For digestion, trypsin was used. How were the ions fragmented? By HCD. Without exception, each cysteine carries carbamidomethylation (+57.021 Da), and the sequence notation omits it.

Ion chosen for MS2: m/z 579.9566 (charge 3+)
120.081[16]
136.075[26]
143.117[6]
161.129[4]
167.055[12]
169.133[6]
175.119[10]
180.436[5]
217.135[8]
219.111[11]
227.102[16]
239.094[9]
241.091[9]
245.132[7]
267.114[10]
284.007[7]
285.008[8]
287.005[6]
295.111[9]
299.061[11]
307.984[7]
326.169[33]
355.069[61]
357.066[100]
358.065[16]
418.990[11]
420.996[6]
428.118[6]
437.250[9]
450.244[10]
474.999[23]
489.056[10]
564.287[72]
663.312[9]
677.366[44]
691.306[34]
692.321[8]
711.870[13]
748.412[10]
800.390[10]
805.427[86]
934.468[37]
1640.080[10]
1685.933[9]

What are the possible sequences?
YMAPEVLEGAINFQR, almost certain, 99%

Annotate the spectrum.
175.119 [y1 +R]; 450.244 [y3 +FQ]; 564.287 [y4 +N]; 677.366 [y5 +I]; 748.412 [y6 +A]; 805.427 [y7 +G]; 934.468 [y8 +E]; 295.111 [b2 +YM]; 691.306 [b6]; 267.114 [a2]; 663.312 [a6]; 227.102 [int. PE]; 326.169 [int. PEV]; 120.081 [imm(F)]; 136.075 [imm(Y)]